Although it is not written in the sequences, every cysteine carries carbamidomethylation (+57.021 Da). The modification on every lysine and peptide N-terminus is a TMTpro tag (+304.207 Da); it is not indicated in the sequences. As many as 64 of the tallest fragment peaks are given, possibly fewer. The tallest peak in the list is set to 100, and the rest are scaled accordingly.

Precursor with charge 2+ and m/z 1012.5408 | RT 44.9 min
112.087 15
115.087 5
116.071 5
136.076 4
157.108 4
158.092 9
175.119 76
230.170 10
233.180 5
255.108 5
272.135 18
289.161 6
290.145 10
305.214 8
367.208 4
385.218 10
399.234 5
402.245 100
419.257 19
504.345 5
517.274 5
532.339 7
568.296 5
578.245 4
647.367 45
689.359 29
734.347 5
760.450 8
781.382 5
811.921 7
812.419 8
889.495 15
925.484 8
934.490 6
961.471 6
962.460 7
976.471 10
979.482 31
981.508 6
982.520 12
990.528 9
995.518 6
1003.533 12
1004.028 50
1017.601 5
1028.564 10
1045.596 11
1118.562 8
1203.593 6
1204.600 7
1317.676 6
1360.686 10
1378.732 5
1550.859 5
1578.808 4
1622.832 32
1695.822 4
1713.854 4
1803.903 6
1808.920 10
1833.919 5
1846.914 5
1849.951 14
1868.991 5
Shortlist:
#1 NLDIERPTYTN[Deamidated]LNR	almost certain, 99%
Molecular formula: C81[13C]7H143N23[15N]2O29; Backbone bonds with an ion: 11 of 13; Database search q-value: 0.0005
Ions assigned:
112.087	imm(R-NH3)
136.076	imm(Y)
157.108	y1-H2O
158.092	y1-NH3
175.119	y1
272.135	y2-NH3
289.161	y2
305.214	intact tag
385.218	y3-NH3
399.234	internal IER
402.245	y3
419.257	b1
504.345	a2
517.274	y4
532.339	b2
568.296	y9²⁺
578.245	internal PTYTN[Deamidated]
647.367	b3
689.359	y11²⁺
760.450	b4
781.382	y6
811.921	b11²⁺
812.419	b11²⁺ isotope
889.495	b5
925.484	b13²⁺
961.471	y8-H2O
962.460	y8-NH3
979.482	y8
1003.533	precursor-H2O²⁺
1004.028	precursor-NH3²⁺
1017.601	a6
1028.564	b6-NH3
1045.596	b6
1118.562	y9-NH3
1360.686	y11-NH3
1622.832	b11
1849.951	b13

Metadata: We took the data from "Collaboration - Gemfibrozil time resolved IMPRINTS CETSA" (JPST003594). Sample: Homo sapiens. Recorded for this sample: strain: PC3; fraction: 5. Protease: trypsin. Note that the data were acquired on Q Exactive with HCD fragmentation.